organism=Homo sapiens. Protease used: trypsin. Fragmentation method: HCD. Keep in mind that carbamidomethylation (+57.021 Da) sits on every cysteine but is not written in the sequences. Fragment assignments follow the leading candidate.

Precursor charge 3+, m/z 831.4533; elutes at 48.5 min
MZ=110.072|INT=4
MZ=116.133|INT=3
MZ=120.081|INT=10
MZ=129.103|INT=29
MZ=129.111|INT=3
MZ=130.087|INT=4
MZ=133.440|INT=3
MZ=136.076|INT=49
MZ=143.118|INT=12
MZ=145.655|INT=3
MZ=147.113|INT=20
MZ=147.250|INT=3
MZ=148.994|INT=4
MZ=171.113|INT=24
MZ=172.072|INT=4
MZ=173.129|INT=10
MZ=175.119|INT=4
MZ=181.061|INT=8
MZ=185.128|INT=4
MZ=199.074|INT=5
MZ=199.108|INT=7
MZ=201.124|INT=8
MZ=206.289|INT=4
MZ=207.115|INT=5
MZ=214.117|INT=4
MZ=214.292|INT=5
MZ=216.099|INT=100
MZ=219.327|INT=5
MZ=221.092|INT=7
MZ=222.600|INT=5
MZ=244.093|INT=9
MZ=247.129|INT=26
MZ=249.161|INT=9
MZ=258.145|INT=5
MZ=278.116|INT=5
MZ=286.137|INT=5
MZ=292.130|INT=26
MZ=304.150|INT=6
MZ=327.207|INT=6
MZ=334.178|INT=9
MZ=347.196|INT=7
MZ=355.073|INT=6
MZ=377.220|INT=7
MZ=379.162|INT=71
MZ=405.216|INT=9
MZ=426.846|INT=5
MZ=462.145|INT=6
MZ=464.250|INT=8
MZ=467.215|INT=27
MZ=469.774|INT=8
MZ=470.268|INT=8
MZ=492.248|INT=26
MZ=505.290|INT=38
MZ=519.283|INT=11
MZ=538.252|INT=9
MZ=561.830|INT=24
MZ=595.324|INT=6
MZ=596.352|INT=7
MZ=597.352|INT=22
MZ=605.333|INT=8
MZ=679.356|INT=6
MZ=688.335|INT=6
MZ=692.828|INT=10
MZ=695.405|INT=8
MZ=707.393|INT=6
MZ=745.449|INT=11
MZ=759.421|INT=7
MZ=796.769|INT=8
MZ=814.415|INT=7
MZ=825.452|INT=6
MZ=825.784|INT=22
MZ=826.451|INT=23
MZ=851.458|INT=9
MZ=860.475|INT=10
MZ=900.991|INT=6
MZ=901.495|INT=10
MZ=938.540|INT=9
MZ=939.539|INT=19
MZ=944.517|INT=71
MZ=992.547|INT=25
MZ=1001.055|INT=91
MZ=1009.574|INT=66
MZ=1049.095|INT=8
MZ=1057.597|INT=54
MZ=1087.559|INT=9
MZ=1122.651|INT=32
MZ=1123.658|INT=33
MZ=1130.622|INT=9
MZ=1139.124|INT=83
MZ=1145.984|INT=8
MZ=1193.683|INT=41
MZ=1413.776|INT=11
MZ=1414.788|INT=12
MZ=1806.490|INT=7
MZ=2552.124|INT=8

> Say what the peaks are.
147.11 -> y1, 347.20 -> y3, 519.28 -> y5, 745.45 -> y7, 860.48 -> y8, 851.46 -> y15++, 900.99 -> y16++, 944.52 -> y17++, 1001.06 -> y18++, 1057.60 -> y19++, 1139.12 -> y20++, 216.10 -> b2, 379.16 -> b3, 492.25 -> b4, 605.33 -> b5, 129.10 -> y1-H2O, 130.09 -> y1-NH3, 258.15 -> y2-H2O, 992.55 -> y18-NH3++, 1049.10 -> y19-NH3++, 1130.62 -> y20-NH3++, 199.07 -> b2-NH3, 464.25 -> a4, 825.45 -> p-H2O+++, 825.78 -> p-NH3+++, 173.13 -> int LS-CO, 201.12 -> int LS, 244.09 -> int EN, 292.13 -> int QY, 405.22 -> int QYI, 136.08 -> Imm-Y, 901.50 -> y16++ 13C

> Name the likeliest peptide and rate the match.
SQYILSVSRENLNKDLLTAAEK (prob. 0.99)

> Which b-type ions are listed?
b2, b3, b4 and b5.

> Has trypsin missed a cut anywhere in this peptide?
Number missed: 2, directly after R9 and K14.